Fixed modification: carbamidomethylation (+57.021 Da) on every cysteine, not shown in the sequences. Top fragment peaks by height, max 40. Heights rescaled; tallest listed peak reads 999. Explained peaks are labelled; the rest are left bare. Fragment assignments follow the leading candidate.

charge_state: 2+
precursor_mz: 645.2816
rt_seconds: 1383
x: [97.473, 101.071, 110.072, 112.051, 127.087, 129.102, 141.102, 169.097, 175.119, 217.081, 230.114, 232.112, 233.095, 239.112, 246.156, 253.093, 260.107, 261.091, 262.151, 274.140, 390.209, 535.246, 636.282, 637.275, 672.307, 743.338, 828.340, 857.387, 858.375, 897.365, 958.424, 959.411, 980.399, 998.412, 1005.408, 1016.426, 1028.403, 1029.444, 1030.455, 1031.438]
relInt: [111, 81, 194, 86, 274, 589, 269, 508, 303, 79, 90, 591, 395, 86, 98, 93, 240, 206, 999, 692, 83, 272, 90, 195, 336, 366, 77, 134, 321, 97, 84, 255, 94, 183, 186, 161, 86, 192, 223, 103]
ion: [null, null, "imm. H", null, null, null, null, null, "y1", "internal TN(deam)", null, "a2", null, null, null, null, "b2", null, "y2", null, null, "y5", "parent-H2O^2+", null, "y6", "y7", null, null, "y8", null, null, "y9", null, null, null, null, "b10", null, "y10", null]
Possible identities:
  CVATN(deam)AHGTDSR (high)
Modified residues: deamidation on N5
Elemental formula: C49H80N18O21S
Calculated monoisotopic mass: 1288.5466 Da
Share of listed intensity explained: 46%
Bonds covered: 8 of 11
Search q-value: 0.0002
Precursor neutral mass: 1288.549 Da
Residues whose order the peaks leave open: C1-V2, G8-D10

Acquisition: Species sampled: Mus musculus. The protease here was trypsin. The instrument in this experiment was Q Exactive Plus; ions were fragmented by HCD.